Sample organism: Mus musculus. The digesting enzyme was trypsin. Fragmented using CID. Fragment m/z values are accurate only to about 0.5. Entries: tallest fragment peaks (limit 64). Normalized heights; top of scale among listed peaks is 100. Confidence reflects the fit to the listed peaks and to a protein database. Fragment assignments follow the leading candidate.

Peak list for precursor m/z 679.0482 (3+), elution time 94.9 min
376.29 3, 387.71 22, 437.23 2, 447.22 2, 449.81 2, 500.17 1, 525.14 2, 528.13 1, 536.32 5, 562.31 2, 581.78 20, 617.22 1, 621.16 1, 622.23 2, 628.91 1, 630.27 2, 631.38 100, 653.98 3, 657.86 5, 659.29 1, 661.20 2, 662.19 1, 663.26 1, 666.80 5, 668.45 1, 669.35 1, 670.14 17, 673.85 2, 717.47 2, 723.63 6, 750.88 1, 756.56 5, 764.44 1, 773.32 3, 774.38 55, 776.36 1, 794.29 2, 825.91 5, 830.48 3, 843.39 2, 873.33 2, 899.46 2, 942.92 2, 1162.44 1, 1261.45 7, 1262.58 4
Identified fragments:
m/z 376.29: y1
m/z 447.22: y2
m/z 562.31: y3
m/z 774.38: y5
m/z 387.71: y5(2+)
m/z 581.78: b8(2+)
m/z 631.38: b9(2+)
m/z 830.48: b13(2+)
Assignment: (tmt)-VVNSFLC(cam)LVPDDAK(tmt) (confident, 99%)
Chemical formula: C86[13C]8H153N19[15N]2O26S; Calculated mass: 2034.1225 Da; Precursor mass error: +0.1 ppm; Intensity explained: 67%; Bond coverage: 5 of 13; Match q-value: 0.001; Protein match: FHF complex subunit HOOK interacting protein 2A (Fhip2a, Q8CDM8)